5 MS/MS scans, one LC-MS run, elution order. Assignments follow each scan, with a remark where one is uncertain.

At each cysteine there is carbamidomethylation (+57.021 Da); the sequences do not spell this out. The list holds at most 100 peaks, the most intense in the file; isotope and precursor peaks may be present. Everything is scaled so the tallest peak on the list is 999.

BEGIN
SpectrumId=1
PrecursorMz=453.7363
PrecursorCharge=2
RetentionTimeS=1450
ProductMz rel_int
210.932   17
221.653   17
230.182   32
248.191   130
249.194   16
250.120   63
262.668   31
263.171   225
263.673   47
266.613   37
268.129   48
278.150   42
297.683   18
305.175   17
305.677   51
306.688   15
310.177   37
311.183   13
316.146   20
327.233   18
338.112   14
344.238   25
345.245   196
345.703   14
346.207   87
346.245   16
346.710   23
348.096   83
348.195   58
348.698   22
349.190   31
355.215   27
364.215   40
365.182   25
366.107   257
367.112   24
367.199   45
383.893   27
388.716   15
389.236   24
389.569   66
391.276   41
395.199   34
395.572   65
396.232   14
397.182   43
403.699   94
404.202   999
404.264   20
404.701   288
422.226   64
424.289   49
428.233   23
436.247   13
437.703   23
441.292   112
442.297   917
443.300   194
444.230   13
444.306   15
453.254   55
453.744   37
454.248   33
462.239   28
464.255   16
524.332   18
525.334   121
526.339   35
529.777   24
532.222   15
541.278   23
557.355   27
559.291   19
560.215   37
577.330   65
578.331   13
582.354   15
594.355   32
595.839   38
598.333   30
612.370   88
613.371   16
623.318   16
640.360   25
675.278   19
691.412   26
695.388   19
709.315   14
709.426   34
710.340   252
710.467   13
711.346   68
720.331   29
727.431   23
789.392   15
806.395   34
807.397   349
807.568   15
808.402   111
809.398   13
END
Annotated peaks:
248.191 → y2
345.245 → y3
442.297 → y4
221.653 → y4^2
623.318 → y5
710.340 → y6
807.397 → y7
404.202 → y7^2
230.182 → y2-H2O
327.233 → y3-H2O
424.289 → y4-H2O
525.334 → y5-H3PO4
263.171 → y5-H3PO4^2
612.370 → y6-H3PO4
306.688 → y6-H3PO4^2
709.426 → y7-H3PO4
789.392 → y7-H2O
355.215 → y7-H3PO4^2
395.199 → y7-H2O^2
367.199 → b4-H3PO4
464.255 → b5-H3PO4
348.096 → int. PST(+79.97)-H2O
366.107 → int. PST(+79.97)
560.215 → int. PST(+79.97)PP
249.194 → y2 M+1
263.673 → y5-H3PO4^2 M+1
346.245 → y3 M+1
367.112 → int. PST(+79.97) M+1
404.701 → y7^2 M+1
443.300 → y4 M+1
444.306 → y4 M+2
526.339 → y5-H3PO4 M+1
613.371 → y6-H3PO4 M+1
711.346 → y6 M+1
808.402 → y7 M+1
809.398 → y7 M+2
Proposed peptides:
1. VPST(+79.97)PPPK(+4.03) (98%)

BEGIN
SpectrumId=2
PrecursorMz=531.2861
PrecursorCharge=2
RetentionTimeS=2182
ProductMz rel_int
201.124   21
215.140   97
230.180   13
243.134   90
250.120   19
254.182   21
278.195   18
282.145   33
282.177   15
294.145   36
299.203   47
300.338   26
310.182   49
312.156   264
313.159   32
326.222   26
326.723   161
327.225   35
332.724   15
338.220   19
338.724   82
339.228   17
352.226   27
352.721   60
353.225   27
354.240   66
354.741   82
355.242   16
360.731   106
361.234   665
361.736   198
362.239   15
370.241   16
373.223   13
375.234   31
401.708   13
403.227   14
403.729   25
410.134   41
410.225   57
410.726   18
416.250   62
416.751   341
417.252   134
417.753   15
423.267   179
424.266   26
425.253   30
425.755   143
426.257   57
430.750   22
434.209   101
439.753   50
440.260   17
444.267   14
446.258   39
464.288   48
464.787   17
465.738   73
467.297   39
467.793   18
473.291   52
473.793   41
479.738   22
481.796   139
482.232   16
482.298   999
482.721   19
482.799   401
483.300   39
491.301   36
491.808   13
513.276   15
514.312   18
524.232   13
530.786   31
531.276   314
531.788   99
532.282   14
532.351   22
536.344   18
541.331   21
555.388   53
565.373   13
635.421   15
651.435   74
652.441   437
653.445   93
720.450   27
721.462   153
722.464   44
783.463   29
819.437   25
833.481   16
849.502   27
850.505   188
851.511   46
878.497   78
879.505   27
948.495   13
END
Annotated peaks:
310.182 → y2
423.267 → y3
555.388 → y4
278.195 → y4^2
652.441 → y5
326.723 → y5^2
819.437 → y6
410.225 → y6^2
243.134 → b2
410.134 → b3
635.421 → y5-NH3
721.462 → y6-H3PO4
361.234 → y6-H3PO4^2
401.708 → y6-NH3^2
850.505 → y7-H3PO4
425.755 → y7-H3PO4^2
465.738 → y7-H2O^2
312.156 → b3-H3PO4
541.331 → b5-H3PO4
783.463 → b7-H3PO4
215.140 → a2
482.298 → prec-H3PO4^2
230.180 → int. PK(+4.03)
313.159 → b3-H3PO4 M+1
327.225 → y5^2 M+1
361.736 → y6-H3PO4^2 M+1
362.239 → y6-H3PO4^2 M+2
410.726 → y6^2 M+1
426.257 → y7-H3PO4^2 M+1
482.799 → prec-H3PO4^2 M+1
483.300 → prec-H3PO4^2 M+2
653.445 → y5 M+1
722.464 → y6-H3PO4 M+1
851.511 → y7-H3PO4 M+1
Proposed peptides:
1. IES(+79.97)PK(+4.03)LER(+6.02) (99%)

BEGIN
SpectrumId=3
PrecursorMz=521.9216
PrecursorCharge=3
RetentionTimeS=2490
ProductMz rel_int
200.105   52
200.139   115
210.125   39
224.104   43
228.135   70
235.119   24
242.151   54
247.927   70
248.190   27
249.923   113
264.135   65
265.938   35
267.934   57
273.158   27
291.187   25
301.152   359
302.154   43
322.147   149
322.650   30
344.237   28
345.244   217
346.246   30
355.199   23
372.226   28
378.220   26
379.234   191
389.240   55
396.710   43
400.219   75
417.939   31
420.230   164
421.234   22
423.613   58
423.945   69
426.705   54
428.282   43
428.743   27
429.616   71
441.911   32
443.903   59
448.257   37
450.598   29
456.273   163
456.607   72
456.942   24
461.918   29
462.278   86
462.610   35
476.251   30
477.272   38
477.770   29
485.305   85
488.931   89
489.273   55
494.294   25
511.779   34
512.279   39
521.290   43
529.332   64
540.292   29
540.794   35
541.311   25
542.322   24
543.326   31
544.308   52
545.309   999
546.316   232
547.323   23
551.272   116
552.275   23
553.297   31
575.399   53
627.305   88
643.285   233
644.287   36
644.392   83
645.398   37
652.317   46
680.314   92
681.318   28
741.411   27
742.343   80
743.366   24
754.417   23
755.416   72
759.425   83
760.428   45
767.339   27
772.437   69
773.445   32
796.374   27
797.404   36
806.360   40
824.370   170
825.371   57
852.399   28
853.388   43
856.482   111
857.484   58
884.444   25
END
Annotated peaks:
248.190 → y2
345.244 → y3
627.305 → y5
797.404 → y7
884.444 → y8
291.187 → b2
420.230 → b3
551.272 → b4
680.314 → b5
767.339 → b6
824.370 → b7
428.282 → y4-H3PO4
529.332 → y5-H3PO4
806.360 → b7-H2O
652.317 → a5
796.374 → a7
346.246 → y3 M+1
421.234 → b3 M+1
552.275 → b4 M+1
681.318 → b5 M+1
825.371 → b7 M+1
Proposed peptides:
1. R(+6.02)QEMESGITT(+79.97)PPK(+4.03) (85%)
2. R(+6.02)QEMESGIT(+79.97)TPPK(+4.03) (15%)
Same sequence; the site is what is uncertain.

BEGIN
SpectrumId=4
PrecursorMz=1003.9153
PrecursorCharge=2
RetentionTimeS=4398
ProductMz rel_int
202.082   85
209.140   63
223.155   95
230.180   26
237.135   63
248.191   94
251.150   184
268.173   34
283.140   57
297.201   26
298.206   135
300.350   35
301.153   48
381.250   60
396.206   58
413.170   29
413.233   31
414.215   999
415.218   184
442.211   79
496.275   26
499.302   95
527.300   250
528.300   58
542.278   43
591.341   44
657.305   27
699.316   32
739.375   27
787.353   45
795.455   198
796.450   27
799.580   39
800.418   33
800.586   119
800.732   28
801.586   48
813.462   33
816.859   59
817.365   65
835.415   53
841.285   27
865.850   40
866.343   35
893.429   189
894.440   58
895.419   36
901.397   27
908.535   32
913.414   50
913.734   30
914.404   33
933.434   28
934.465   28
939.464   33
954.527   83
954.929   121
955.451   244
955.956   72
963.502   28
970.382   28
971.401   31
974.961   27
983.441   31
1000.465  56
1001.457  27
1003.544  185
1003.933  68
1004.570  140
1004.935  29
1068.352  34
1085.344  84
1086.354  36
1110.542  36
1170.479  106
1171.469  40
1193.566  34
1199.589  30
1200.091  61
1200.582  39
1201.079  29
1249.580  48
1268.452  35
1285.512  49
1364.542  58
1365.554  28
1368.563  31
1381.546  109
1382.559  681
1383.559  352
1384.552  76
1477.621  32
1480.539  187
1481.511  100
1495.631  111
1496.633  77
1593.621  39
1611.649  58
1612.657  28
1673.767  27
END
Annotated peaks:
298.206 → y2
413.233 → y3
542.278 → y4
657.305 → y5
1268.452 → y10
1480.539 → y12
1593.621 → y13
865.850 → y14^2
414.215 → b3
527.300 → b4
739.375 → b6
939.464 → b8
970.382 → y8-H3PO4
1170.479 → y10-H3PO4
1285.512 → y11-H3PO4
1382.559 → y12-H3PO4
1495.631 → y13-H3PO4
816.859 → y14-H3PO4^2
396.206 → b3-H2O
1611.649 → b14-H3PO4
499.302 → a4
954.929 → prec-H3PO4^2
223.155 → int. HL-CO
251.150 → int. HL
413.170 → int. PDAE
415.218 → b3 M+1
528.300 → b4 M+1
817.365 → y14-H3PO4^2 M+1
1383.559 → y12-H3PO4 M+1
1384.552 → y12-H3PO4 M+2
1496.633 → y13-H3PO4 M+1
1612.657 → b14-H3PO4 M+1
Proposed peptides:
1. IYHLPDAES(+79.97)DEDEDFK(+4.03) (99%)

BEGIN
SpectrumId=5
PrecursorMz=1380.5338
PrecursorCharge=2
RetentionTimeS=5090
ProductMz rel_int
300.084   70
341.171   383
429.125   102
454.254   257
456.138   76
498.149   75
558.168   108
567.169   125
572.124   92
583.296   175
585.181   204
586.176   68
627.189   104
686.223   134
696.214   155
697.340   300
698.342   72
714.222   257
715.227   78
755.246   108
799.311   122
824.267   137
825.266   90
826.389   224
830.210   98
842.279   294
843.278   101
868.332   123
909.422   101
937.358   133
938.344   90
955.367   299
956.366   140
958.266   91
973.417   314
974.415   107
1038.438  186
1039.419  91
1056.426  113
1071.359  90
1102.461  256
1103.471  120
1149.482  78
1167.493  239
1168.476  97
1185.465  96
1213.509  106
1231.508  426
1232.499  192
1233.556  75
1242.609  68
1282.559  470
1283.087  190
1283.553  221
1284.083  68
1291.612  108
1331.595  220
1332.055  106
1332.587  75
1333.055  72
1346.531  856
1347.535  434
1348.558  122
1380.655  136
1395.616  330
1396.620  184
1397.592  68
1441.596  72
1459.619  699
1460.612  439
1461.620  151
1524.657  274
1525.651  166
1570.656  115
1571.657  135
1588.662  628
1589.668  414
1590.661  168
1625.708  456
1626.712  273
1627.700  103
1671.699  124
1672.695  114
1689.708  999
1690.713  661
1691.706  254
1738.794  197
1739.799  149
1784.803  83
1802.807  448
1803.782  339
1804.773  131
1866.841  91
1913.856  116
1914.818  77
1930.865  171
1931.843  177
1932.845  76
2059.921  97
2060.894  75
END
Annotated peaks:
341.171 → y2
454.254 → y3
583.296 → y4
697.340 → y5
826.389 → y6
973.417 → y7
1102.461 → y8
1231.508 → y9
1346.531 → y10
1459.619 → y11
1588.662 → y12
1689.708 → y13
1802.807 → y14
1930.865 → y15
572.124 → b5
830.210 → b7
958.266 → b8
1071.359 → b9
909.422 → y7-CH4SO
1213.509 → y9-H2O
1395.616 → y11-CH4SO
1441.596 → y11-H2O
1524.657 → y12-CH4SO
1570.656 → y12-H2O
1625.708 → y13-CH4SO
1671.699 → y13-H2O
1738.794 → y14-CH4SO
1784.803 → y14-H2O
1866.841 → y15-CH4SO
698.342 → y5 M+1
974.415 → y7 M+1
1103.471 → y8 M+1
1347.535 → y10 M+1
1396.620 → y11-CH4SO M+1
1460.612 → y11 M+1
1461.620 → y11 M+2
1525.651 → y12-CH4SO M+1
1571.657 → y12-H2O M+1
1589.668 → y12 M+1
1590.661 → y12 M+2
1626.712 → y13-CH4SO M+1
1672.695 → y13-H2O M+1
1690.713 → y13 M+1
1691.706 → y13 M+2
1739.799 → y14-CH4SO M+1
Proposed peptides:
1. SSS(+79.97)DDEEQLTELDEEM(+15.99)ENEICR(+6.02) (50%)
2. SS(+79.97)SDDEEQLTELDEEM(+15.99)ENEICR(+6.02) (45%)
3. S(+79.97)SSDDEEQLTELDEEM(+15.99)ENEICR(+6.02) (5%)
Same sequence; the site is what is uncertain.

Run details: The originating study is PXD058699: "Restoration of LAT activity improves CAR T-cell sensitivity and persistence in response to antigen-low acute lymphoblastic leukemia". Origin (species): Homo sapiens. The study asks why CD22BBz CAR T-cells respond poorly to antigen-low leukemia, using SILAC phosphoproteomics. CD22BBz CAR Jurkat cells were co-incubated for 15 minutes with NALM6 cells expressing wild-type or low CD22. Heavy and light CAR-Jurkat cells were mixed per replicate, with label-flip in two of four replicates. Recorded for this sample: strain: Jurkat (CD22BBz CAR clone) co-incubated with NALM6; material: cells; time: 15 min co-incubation; extract: phosphopeptides (TiO2 and Fe-NTA enrichment); fraction: high pH fraction 11. Proteolytic enzyme: trypsin. Tandem mass spectra were obtained on Q Exactive HF-X by means of HCD fragmentation.